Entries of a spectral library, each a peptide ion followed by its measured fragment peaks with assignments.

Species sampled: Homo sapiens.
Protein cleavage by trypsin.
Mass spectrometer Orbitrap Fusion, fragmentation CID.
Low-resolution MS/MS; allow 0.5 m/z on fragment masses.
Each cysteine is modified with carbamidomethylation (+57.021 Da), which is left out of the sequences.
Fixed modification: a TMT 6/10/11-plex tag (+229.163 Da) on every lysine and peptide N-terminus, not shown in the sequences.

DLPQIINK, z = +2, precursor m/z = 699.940
1. [230.15, 16]
2. [343.14, 5]
3. [345.16, 53] b1
4. [349.12, 6]
5. [376.20, 25] y1
6. [377.21, 18]
7. [420.43, 8]
8. [430.31, 17] a2
9. [448.22, 24]
10. [456.91, 67]
11. [458.23, 60] b2
12. [473.32, 12] y2-NH3
13. [490.27, 27] y2
14. [505.37, 5]
15. [528.84, 6]
16. [535.25, 15]
17. [543.27, 6]
18. [546.26, 5]
19. [553.26, 12]
20. [555.24, 15] b3
21. [579.26, 5]
22. [585.72, 5]
23. [603.36, 30] y3
24. [629.21, 7]
25. [632.91, 6]
26. [641.44, 5]
27. [646.87, 14]
28. [667.90, 38]
29. [671.74, 6]
30. [672.65, 10]
31. [673.42, 5]
32. [675.29, 7]
33. [676.50, 5]
34. [678.60, 11]
35. [682.39, 11]
36. [683.32, 18] b4
37. [686.62, 6]
38. [687.96, 9]
39. [688.82, 9]
40. [690.71, 15] precursor-H2O^2
41. [691.42, 35]
42. [692.41, 7]
43. [693.94, 10]
44. [706.50, 7]
45. [707.34, 7]
46. [711.88, 7]
47. [712.84, 5]
48. [713.77, 5]
49. [716.47, 12] y4
50. [727.21, 5]
51. [730.13, 5]
52. [731.24, 5]
53. [732.10, 10]
54. [740.14, 8]
55. [745.34, 6]
56. [754.02, 7]
57. [756.70, 9]
58. [757.59, 5]
59. [768.42, 8] a5
60. [769.69, 5]
61. [770.71, 6]
62. [780.68, 5]
63. [784.50, 5]
64. [785.47, 5]
65. [786.53, 8]
66. [796.45, 21] b5
67. [797.32, 8] b5+i
68. [803.30, 6]
69. [806.47, 5]
70. [809.66, 5]
71. [813.00, 5]
72. [813.66, 14]
73. [830.50, 5]
74. [832.71, 5]
75. [835.82, 10]
76. [839.44, 5]
77. [844.46, 13] y5
78. [856.32, 6]
79. [858.24, 5]
80. [861.68, 88]
81. [862.36, 37]
82. [909.48, 19] b6
83. [923.71, 6]
84. [924.61, 8]
85. [932.32, 5]
86. [941.54, 100] y6
87. [942.60, 13] y6+i
88. [966.30, 7]
89. [971.78, 6]
90. [972.63, 6]
91. [975.02, 5]
92. [1023.55, 11] b7
93. [1054.64, 24] y7
94. [1055.47, 5] y7+i
95. [1169.64, 6]
96. [1240.58, 6]
97. [1241.72, 12]
98. [1242.80, 17]
99. [1243.73, 11]
100. [1244.71, 16]
Est. probability: 99%

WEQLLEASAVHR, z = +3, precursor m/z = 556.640
1. [175.09, 4] y1
2. [237.11, 3]
3. [241.79, 5]
4. [243.10, 9]
5. [270.09, 4]
6. [285.18, 5]
7. [312.02, 12] y2
8. [313.27, 3]
9. [320.49, 5]
10. [337.18, 10] b3^2
11. [356.13, 6]
12. [371.08, 3]
13. [375.13, 3]
14. [376.17, 22] y7-H2O^2
15. [377.24, 3]
16. [379.69, 7]
17. [385.22, 12] y7^2
18. [393.69, 21] b4^2
19. [394.34, 4]
20. [411.18, 32] y3
21. [412.10, 5] y3+i
22. [432.96, 3]
23. [441.64, 15] y8^2
24. [443.95, 3]
25. [447.95, 3]
26. [450.26, 46] b5^2
27. [473.21, 6]
28. [474.13, 4]
29. [482.13, 29] y4
30. [483.25, 5] y4+i
31. [490.38, 3]
32. [491.22, 3]
33. [492.41, 4]
34. [498.30, 7] y9^2
35. [500.20, 3]
36. [506.04, 3]
37. [514.66, 27] b6^2
38. [515.30, 13]
39. [521.17, 8]
40. [533.08, 3]
41. [534.70, 8]
42. [536.35, 3]
43. [538.42, 4]
44. [541.66, 7]
45. [542.44, 3]
46. [545.09, 11] b2
47. [547.55, 12]
48. [550.63, 48]
49. [569.23, 58] y5
50. [570.20, 6] y5+i
51. [576.38, 4]
52. [584.48, 30]
53. [585.21, 11] b8-H2O^2 or b8-NH3^2
54. [587.25, 3]
55. [593.98, 12] b8^2
56. [616.52, 3]
57. [620.40, 11] b9-H2O^2
58. [622.22, 5]
59. [625.81, 3]
60. [627.05, 3]
61. [633.32, 6]
62. [634.69, 7]
63. [640.25, 49] y6
64. [641.29, 8] y6+i
65. [647.16, 3]
66. [662.42, 4]
67. [665.64, 3]
68. [671.65, 4]
69. [672.37, 4]
70. [673.25, 39] b3
71. [674.27, 12] b3+i
72. [686.28, 4]
73. [691.27, 11]
74. [693.09, 3]
75. [733.31, 3]
76. [736.26, 3]
77. [737.24, 5]
78. [747.58, 22] b11^2
79. [748.49, 3]
80. [751.30, 10] y7-H2O
81. [752.37, 5] y7-H2O+i
82. [756.22, 4]
83. [757.07, 11]
84. [757.94, 5]
85. [768.08, 4]
86. [769.38, 64] y7
87. [770.29, 17] y7+i
88. [782.48, 3]
89. [785.35, 3]
90. [786.36, 100] b4
91. [787.31, 19] b4+i
92. [802.46, 3]
93. [882.39, 13] y8
94. [883.39, 4] y8+i
95. [899.41, 21] b5
96. [900.19, 11]
97. [1028.51, 8] b6
98. [1029.42, 3] b6+i
99. [1120.38, 3]
100. [1146.77, 3]
Est. probability: 99%